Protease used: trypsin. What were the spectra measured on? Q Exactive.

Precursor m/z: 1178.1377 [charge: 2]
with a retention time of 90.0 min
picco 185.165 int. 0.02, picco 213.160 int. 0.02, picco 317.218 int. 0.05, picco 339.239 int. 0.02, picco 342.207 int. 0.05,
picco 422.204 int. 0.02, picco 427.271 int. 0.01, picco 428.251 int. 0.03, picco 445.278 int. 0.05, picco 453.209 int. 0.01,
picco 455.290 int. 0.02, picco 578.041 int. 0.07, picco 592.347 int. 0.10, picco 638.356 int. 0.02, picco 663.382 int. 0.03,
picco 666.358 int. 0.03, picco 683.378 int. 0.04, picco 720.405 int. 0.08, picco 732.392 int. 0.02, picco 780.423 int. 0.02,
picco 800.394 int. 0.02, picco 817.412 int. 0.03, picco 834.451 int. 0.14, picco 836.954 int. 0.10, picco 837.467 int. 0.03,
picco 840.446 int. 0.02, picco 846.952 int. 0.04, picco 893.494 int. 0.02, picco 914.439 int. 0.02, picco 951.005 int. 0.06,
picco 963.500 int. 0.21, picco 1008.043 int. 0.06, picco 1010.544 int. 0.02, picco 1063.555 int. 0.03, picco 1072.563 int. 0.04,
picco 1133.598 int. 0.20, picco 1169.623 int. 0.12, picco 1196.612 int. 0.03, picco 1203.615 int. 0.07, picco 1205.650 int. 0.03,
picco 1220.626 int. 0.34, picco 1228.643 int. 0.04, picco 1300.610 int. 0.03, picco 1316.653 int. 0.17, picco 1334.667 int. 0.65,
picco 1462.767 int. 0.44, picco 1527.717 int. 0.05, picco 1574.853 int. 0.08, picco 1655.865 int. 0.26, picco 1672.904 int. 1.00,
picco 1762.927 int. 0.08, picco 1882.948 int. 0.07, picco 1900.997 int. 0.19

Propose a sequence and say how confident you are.
VIELGGNPLKNSGIENGAFQGLK (confidence 99%)

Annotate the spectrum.
1672.904  y16
1334.667  y13
1462.767  y14
1220.626  y12
1655.865  y16-17
963.500  y9
1133.598  y11
1900.997  y19
1316.653  y13-18
834.451  y8
1169.623  precursor-17(2+)
836.954  y16(2+)
592.347  y5
720.405  y7
1203.615  y12-17
951.005  y19(2+)
342.207  b3
317.218  y3
445.278  y4
846.952  b17(2+)
683.378  b7
428.251  y4-17
1205.650  b12-17
1063.555  y21-17(2+)
663.382  y6
817.412  y8-17
339.239  int. PLK
780.423  b8
213.160  b2
185.165  a2
455.290  b4